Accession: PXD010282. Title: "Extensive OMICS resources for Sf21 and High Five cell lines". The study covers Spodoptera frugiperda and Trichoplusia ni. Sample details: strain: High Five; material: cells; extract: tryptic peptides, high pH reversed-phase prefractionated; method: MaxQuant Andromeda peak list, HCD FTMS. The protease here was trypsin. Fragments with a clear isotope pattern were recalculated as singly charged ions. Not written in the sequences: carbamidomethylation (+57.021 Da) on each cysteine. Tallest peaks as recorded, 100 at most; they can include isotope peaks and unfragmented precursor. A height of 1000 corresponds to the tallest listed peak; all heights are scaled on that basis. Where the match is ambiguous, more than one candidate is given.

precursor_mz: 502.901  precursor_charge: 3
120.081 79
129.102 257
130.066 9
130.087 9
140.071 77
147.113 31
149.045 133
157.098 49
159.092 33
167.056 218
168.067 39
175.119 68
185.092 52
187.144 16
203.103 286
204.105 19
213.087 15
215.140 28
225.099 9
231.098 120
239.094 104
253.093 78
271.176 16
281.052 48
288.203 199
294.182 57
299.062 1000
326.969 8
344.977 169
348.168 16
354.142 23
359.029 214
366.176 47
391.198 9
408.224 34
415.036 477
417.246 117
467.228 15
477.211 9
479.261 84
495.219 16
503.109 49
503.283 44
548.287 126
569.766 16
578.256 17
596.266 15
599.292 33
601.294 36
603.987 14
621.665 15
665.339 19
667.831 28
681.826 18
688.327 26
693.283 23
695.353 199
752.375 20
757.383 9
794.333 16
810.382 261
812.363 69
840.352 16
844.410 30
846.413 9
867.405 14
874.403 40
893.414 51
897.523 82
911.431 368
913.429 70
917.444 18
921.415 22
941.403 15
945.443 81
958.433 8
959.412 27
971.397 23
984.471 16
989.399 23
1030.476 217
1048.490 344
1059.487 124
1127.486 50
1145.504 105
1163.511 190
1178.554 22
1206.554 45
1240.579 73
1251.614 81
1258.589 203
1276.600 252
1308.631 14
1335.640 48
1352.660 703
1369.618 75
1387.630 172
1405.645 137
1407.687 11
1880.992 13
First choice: TELDHTDFMEIR [almost certain]
Theoretical neutral mass: 1505.6820 Da
Measured neutral mass: 1505.681 Da
Order taken from the database: none
Peak annotations: 911.431 is y7, 1048.490 is y8, 203.103 is a2, 810.382 is y6, 1276.600 is y10, 1030.476 is y8-H2O, 1258.589 is y10-H2O, 288.203 is y2, 695.353 is y5, 1163.511 is y9, 1387.630 is y11-H2O, 1405.645 is y11, 548.287 is y4, 231.098 is b2, 417.246 is y3, 1145.504 is y9-H2O, 120.081 is imm(F), 253.093 is int DH, 175.119 is y1, 893.414 is y7-H2O, 366.176 is int LDH, 959.412 is b8, 354.142 is int DHT, 204.105 is a2 M+1, 578.256 is b5-H2O, 794.333 is b7-H2O, 271.176 is y2-NH3, 495.219 is int ELDH, 941.403 is b8-H2O, 467.228 is int LDHT, 213.087 is b2-H2O, 596.266 is b5, 225.099 is int DH-CO